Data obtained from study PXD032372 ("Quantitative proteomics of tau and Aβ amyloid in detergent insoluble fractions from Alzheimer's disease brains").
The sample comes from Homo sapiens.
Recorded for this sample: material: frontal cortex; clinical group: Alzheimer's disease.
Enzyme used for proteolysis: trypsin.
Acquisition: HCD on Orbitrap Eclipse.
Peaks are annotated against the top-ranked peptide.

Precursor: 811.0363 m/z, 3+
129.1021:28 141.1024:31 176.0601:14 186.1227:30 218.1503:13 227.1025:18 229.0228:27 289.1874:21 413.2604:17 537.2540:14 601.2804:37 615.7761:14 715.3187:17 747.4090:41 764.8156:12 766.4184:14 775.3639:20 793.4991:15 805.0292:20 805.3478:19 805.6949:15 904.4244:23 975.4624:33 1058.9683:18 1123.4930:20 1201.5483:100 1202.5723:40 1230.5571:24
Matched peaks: y2 (218.1503), y3 (289.1874), y8 (904.4244), y9 (975.4624), y11 (1201.5483), y11²⁺ (601.2804), y19²⁺ (1058.9683), y20²⁺ (1123.4930), b1 (186.1227), b6 (715.3187), b10 (1230.5571), b10²⁺ (615.7761), y1-H2O (129.1021), prec-H2O³⁺ (805.0292), prec-NH3³⁺ (805.3478), internal EP (227.1025)
Putative peptide: [Carbamidomethyl]-KEAAEEKEEEPEAEEEEVAAK
Estimated confidence: 25%
Runners-up: K[Carbamidomethyl]EAAEEKEEEPEAEEEEVAAK, 15%